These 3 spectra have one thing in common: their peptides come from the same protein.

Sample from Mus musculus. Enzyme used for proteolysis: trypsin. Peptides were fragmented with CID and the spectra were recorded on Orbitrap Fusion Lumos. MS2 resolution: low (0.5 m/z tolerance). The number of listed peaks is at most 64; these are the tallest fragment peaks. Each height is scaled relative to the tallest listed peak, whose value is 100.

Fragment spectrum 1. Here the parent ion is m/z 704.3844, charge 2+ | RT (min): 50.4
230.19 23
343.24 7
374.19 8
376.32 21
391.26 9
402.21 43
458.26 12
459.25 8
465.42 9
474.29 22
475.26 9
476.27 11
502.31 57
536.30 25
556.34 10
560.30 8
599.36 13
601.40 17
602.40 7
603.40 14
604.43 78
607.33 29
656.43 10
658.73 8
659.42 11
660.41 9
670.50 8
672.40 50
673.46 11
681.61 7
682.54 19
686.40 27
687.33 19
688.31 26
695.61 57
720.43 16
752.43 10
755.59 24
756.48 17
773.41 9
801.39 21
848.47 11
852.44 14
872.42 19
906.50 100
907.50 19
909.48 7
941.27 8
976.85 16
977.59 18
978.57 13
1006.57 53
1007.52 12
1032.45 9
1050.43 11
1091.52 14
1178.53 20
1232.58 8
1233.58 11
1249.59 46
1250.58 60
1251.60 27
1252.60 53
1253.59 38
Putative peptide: (+229.16)-GDGTQLAC(+57.02)K(+229.16) (secure)
Interpreted peaks: y1 +K(+229.16) (376.32) | y2 +C(+57.02) (536.30) | y3 +A (607.33) | y4 +L (720.43) | y5 +Q (848.47) | y7 +GT (1006.57) | b2 +(+229.16)-GD (402.21) | b3 +G (459.25) | b4 +T (560.30) | b5 +Q (688.31) | b6 +L (801.39) | b7 +A (872.42) | b8 +C(+57.02) (1032.45) | a2 (374.19) | a6 (773.41) | parent-H2O 2+ (695.61) | y7 M+1 (1007.52)

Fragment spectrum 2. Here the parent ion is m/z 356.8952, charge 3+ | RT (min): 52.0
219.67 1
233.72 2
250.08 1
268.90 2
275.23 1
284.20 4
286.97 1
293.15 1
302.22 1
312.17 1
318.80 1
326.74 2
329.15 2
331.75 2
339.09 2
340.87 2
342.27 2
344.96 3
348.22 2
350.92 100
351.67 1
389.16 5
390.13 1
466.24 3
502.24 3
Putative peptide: (+229.16)-VHTLTLR (probable)
Interpreted peaks: y3 +TLR (389.16) | y4 +L (502.24) | b2 +(+229.16)-VH (466.24) | b3 2+ +T (284.20) | b4 2+ +L (340.87) | parent-H2O 3+ (350.92) | y3 M+1 (390.13)

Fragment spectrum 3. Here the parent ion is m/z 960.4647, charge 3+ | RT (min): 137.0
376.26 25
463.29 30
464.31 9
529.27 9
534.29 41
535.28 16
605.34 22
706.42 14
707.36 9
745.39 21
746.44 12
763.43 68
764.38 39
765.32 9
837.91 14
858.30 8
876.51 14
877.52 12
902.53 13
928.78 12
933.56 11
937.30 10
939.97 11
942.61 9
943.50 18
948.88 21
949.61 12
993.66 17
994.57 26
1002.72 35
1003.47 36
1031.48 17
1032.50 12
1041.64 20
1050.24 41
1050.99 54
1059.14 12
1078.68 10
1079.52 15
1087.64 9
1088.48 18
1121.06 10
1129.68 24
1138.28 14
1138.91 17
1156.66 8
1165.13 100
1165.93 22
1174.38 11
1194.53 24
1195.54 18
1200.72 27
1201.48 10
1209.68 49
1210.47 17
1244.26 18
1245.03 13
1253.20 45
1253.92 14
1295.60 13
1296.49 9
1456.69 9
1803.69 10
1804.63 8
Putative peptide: (+229.16)-VSINDSGEYTC(+57.02)M(+15.99)AENSIGTAASK(+229.16) (secure)
Interpreted peaks: y1 +K(+229.16) (376.26) | y2 +S (463.29) | y3 +A (534.29) | y4 +A (605.34) | y5 +T (706.42) | y6 +G (763.43) | y7 +I (876.51) | b3 +(+229.16)-VSI (529.27) | b7 (902.53) | b8 +E (1031.48) | b9 +Y (1194.53) | b10 +T (1295.60) | b16 2+ (1002.72) | b17 2+ +I (1059.14) | b18 2+ +G (1087.64) | b19 2+ +T (1138.28) | y6-H2O (745.39) | b17-H2O 2+ (1050.24) | b18-H2O 2+ (1078.68) | a8 (1003.47) | y2 M+1 (464.31) | y3 M+1 (535.28) | y6 M+1 (764.38) | b8 M+1 (1032.50) | b9 M+1 (1195.54) | b10 M+1 (1296.49)

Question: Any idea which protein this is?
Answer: Titin (Ttn, A2ASS6).